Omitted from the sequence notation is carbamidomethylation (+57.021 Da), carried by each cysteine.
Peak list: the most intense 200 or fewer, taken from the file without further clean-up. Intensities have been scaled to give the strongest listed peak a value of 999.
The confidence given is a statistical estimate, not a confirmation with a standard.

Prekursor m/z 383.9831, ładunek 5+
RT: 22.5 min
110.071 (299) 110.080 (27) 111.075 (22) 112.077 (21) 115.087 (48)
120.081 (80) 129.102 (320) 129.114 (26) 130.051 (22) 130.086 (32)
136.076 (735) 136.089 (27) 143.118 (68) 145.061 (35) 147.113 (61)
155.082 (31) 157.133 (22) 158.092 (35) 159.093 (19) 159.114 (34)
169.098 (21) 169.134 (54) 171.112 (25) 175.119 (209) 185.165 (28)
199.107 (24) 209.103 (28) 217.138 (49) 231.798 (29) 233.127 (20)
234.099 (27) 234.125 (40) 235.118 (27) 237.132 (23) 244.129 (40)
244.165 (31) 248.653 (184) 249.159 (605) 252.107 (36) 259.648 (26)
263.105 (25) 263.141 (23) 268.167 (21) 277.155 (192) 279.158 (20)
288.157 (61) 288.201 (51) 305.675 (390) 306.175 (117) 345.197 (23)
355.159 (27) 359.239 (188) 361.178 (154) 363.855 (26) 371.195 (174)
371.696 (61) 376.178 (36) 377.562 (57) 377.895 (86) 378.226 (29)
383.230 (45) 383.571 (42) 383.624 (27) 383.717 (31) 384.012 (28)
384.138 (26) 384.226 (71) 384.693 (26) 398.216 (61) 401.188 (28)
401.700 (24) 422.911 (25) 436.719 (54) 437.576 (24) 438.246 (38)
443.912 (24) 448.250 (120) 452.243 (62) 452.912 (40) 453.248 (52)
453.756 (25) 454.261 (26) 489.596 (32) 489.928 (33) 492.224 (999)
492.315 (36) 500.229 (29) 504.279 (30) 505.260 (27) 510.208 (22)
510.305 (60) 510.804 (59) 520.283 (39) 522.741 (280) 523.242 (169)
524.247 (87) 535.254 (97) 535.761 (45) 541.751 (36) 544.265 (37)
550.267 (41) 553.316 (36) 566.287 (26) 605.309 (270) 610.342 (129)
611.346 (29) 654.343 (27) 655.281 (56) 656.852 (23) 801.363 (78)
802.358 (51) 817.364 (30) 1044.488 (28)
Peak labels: 110.071: imm H; 111.075: imm H isotope; 129.114: imm R; 136.076: imm Y; 145.061: b2; 158.092: y1-NH3; 175.119: y1; 244.129: b3; 248.653: y4++; 252.107: int GGH; 288.201: y2; 305.675: y6++; 306.175: y6++ isotope; 359.239: y3; 371.195: y7++; 371.696: y7++ isotope; 436.719: b8++; 522.741: b10++; 523.242: b10++ isotope; 553.316: y5; 610.342: y6; 611.346: y6 isotope
Leading candidate: SGVYKHEAGDMMGGHAIR
P(correct): 99%
Modified residues: none
Error: -2.0 ppm
Bond coverage: 11 of 17
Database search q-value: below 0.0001
Source protein: Cathepsin B (Ctsb, P10605)
Location: 264-281
Taxon: Mus musculus
Observed mass: 1914.879 Da

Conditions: Species in the dataset: Homo sapiens and Mus musculus. Experimental condition: strain: C57BL/6; material: cerebellum; genotype: wild type; extract: whole tissue lysate (8 M urea); method: Orbitrap Exploris 480. The peptides result from digestion with trypsin. Ion dissociation was performed by HCD.